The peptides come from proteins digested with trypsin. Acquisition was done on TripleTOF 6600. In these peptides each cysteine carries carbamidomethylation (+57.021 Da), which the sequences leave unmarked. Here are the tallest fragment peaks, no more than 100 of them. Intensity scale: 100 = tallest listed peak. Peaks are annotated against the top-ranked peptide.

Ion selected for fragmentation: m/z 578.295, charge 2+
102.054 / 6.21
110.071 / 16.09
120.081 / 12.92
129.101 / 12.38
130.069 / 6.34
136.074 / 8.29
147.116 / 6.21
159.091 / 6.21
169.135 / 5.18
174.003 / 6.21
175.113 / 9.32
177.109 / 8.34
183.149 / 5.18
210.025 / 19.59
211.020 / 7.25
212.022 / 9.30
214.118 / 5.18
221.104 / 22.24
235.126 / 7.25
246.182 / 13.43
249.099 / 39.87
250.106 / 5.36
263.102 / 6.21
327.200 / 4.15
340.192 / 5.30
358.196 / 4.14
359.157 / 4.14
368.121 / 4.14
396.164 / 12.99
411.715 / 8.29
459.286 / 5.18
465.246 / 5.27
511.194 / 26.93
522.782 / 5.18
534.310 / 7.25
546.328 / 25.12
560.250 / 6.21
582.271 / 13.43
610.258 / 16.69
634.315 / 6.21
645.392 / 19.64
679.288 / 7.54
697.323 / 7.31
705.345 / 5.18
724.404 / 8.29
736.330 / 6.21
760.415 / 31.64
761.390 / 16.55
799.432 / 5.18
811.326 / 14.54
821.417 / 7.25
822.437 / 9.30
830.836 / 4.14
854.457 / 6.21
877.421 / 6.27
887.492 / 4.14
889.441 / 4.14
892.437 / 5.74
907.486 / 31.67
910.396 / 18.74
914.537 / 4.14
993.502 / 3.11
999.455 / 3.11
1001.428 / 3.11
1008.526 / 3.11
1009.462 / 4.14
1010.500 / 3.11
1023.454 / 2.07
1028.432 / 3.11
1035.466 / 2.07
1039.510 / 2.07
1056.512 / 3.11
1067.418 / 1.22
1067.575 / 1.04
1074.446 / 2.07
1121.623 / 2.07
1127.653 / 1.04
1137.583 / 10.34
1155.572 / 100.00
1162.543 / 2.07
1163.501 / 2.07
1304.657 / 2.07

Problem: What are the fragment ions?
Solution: y(2) +VK (246.182); y(5) +GGV (459.286); y(6) +S (546.328); y(7) +V (645.392); y(8) +D (760.415); y(9) +F (907.486); y(10)(2+) +H (522.782); b(2) +(-17.03)-QH (249.099); b(3) +F (396.164); b(4) +D (511.194); b(5) +V (610.258); b(8) +SGG (811.326); b(9) +V (910.396); b(10) +V (1009.462); y(1)-H2O (129.101); b(6)-H2O (679.288); a(2) (221.104); p (1155.572); GGV internal (214.118); FD internal (263.102); DVSG internal (359.157); immonium H (110.071); immonium F (120.081)

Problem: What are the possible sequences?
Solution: (-17.03)-QHFDVSGGVVK
Assignment confidence: very strong, 99%